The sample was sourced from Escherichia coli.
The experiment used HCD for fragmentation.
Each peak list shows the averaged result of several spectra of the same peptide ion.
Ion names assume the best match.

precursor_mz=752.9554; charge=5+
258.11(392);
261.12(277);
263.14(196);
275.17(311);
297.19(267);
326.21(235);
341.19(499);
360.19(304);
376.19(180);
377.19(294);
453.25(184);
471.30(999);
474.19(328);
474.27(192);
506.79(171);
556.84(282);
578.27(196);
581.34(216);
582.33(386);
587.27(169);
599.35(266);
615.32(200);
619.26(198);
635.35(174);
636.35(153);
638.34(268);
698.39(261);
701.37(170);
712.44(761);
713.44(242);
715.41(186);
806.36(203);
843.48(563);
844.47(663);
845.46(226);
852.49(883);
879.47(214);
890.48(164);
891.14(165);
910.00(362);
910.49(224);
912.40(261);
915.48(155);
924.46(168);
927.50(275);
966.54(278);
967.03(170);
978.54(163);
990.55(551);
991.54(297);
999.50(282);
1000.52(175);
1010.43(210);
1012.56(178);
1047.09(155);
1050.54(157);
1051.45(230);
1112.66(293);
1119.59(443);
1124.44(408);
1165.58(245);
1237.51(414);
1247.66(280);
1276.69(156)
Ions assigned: y3 = 275.17; y5 = 471.30; internal PMMN = 474.19; b5 = 578.27; y6-NH3 = 582.33; internal PMMNI = 587.27; y6 = 599.35; y11-H2O²⁺ = 615.32; y7 = 712.44; y7 iso1 = 713.44; b7 = 806.36; y8 = 843.48; y9 = 990.55; y9 iso1 = 991.54; b9 = 1051.45; y10 = 1119.59; y11 = 1247.66
ID: YSMPVPMMNIIN[Deamidated]GGEHADNNVDIQEFMIQPVGAK
Chance of being right: 60%
Lower-ranked matches: YSMPVPMMNIINGGEHADNN[Deamidated]VDIQEFMIQPVGAK 15%; YSMPVPMMNIINGGEHADN[Deamidated]NVDIQEFMIQPVGAK 10%
The site of the modification is ambiguous.
Protein: Enolase (eno, P0A6P9)